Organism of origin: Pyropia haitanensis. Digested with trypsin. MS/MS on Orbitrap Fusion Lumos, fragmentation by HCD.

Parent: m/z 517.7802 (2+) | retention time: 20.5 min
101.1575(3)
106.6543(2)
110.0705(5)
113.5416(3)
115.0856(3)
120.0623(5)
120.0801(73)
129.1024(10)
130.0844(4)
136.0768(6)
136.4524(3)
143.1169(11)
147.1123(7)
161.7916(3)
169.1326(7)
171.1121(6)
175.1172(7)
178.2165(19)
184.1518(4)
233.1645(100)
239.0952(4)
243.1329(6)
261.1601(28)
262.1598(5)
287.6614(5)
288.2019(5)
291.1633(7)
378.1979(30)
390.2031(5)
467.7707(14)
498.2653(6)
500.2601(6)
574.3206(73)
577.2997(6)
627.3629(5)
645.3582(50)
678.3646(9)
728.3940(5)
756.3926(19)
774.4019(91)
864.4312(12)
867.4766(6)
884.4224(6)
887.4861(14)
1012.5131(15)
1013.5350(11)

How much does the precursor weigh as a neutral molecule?
1033.546 Da; that is (m/z − 1.00728) times 2.

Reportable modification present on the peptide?
Nope.

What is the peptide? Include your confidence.
FLEAPVSGSK (firm, 99%)

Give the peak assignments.
233.1645 -> a2; 774.4019 -> y8; 120.0801 -> Imm-F; 574.3206 -> y6; 645.3582 -> y7; 378.1979 -> y4; 261.1601 -> b2; 756.3926 -> y8-18; 887.4861 -> y9; 129.1024 -> y1-18; 291.1633 -> y3; 147.1123 -> y1; 243.1329 -> internal-LE; 390.2031 -> b3; 287.6614 -> y6^2; 130.0844 -> y1-17

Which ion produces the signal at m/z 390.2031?
The signal at m/z 390.2031 is annotated b3: the first 3 residues (FLE), charge 1+.

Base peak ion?
Peak at m/z 233.1645, assigned a2: the first 2 residues (FL), charge 1+, minus CO.